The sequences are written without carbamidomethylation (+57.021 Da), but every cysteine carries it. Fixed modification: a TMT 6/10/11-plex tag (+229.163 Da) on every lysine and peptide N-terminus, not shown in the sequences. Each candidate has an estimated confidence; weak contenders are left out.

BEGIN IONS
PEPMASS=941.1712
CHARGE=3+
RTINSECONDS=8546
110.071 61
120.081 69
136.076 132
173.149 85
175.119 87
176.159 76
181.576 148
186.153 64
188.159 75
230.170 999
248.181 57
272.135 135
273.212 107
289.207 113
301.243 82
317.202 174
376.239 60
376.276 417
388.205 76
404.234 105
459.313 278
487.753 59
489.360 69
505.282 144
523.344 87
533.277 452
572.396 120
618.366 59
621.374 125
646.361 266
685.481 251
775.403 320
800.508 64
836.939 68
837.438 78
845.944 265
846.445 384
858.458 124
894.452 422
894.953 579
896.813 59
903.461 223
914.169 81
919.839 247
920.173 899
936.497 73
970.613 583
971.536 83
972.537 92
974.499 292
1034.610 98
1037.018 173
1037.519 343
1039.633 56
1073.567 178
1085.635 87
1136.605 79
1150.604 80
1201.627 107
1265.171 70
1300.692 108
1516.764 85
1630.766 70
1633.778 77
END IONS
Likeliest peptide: SSEIEQAVQSLDRN[Deamidated]GIDLLM[Oxidation]K
How sure: 98%
Other contenders: n/a
Calculated mass: 2820.4945 Da; Source protein: Actin-related protein 2/3 complex subunit 5-like protein (Arpc5l, Q9D898); Species: Mus musculus; Order not fixed by the main ion series: S10-D12, G15-D17, L18-M20
What each peak is:
376.276  y_1
1034.610  y_7
317.202  b_1
404.234  b_2
533.277  b_3
646.361  b_4
775.403  b_5
903.461  b_6
974.499  b_7
1073.567  b_8
1201.627  b_9
1516.764  b_12
836.939  b_13++
894.452  b_14++
1037.018  b_17++
459.313  y_2-CH4SO
572.396  y_3-CH4SO
685.481  y_4-CH4SO
800.508  y_5-CH4SO
970.613  y_7-CH4SO
1085.635  y_8-CH4SO
1136.605  y_18-NH3++
289.207  a_1
376.239  a_2
505.282  a_3
618.366  a_4
919.839  parent-CH4SO+++
230.170  tag ion
837.438  b_13++ iso1
894.953  b_14++ iso1
1037.519  b_17++ iso1

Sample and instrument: Origin (species): Mus musculus. The sample: strain: C57BL/6J background; material: hippocampus; time: postnatal day 20; extract: total proteome (phospho-enrichment flow-through), high-pH reversed-phase fraction; tmt mix: 5 control and 5 Ndr1/2 double knockout hippocampi; fraction: high-pH fraction 4. Proteolysis: trypsin. Run on Orbitrap Eclipse, fragmented with HCD.